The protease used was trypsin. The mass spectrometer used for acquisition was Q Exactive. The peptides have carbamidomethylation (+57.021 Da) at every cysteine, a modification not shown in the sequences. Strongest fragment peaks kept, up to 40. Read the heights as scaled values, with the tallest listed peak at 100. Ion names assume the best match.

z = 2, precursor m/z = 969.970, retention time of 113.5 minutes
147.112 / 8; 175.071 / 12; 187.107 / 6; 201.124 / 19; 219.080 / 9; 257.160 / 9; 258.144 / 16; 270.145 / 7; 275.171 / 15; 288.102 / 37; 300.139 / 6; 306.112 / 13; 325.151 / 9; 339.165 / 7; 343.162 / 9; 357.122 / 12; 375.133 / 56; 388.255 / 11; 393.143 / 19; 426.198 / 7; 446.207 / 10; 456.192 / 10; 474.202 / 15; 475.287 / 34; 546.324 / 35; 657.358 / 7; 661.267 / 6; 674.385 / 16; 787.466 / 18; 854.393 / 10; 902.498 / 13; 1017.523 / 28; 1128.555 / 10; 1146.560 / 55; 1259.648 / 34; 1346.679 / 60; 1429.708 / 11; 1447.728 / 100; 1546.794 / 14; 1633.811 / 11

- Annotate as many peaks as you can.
  147.112,y1 +K
275.171,y2 +Q
388.255,y3 +I
475.287,y4 +S
546.324,y5 +A
674.385,y6 +Q
787.466,y7 +L
902.498,y8 +D
1017.523,y9 +D
1146.560,y10 +E
1259.648,y11 +L
1346.679,y12 +S
1447.728,y13 +T
1546.794,y14 +V
175.071,b2 +SS
306.112,b3 +M
393.143,b4 +S
257.160,y2-H2O
258.144,y2-NH3
657.358,y6-NH3
1128.555,y10-H2O
1429.708,y13-H2O
288.102,b3-H2O
375.133,b4-H2O
474.202,b5-H2O
187.107,internal-SV
201.124,internal-VT
219.080,internal-SM

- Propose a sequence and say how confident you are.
  SSMSVTSLEDDLQASIQK
Probability: 99%